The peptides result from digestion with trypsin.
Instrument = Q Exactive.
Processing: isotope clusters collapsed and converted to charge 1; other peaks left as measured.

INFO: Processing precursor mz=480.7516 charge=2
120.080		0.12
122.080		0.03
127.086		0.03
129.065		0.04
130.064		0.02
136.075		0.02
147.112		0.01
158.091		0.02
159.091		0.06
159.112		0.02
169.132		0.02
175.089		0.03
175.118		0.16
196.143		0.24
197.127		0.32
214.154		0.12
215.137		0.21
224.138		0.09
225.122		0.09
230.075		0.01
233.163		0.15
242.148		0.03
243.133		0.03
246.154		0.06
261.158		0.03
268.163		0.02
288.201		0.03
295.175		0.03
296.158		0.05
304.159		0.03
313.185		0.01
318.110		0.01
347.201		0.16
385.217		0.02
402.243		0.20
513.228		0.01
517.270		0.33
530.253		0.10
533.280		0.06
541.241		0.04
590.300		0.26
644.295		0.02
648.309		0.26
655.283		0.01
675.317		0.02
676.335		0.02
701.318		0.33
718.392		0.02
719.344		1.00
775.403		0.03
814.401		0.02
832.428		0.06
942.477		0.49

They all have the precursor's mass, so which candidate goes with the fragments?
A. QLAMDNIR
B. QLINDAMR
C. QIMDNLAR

It is A, QLAMDNIR. Matched b and y fragment ions: 9 for A, 4 for B and 5 for C.

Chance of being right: 0.99
Fragment assignments: 158.091 y1-NH3, 175.118 y1, 214.154 a2, 224.138 b2-H2O, 225.122 b2-NH3, 230.075 int. DN, 242.148 b2, 288.201 y2, 295.175 b3-H2O, 296.158 b3-NH3, 313.185 b3, 318.110 int. AMD, 385.217 y3-NH3, 402.243 y3, 517.270 y4, 541.241 b5-H2O, 648.309 y5, 655.283 b6-H2O, 719.344 y6, 832.428 y7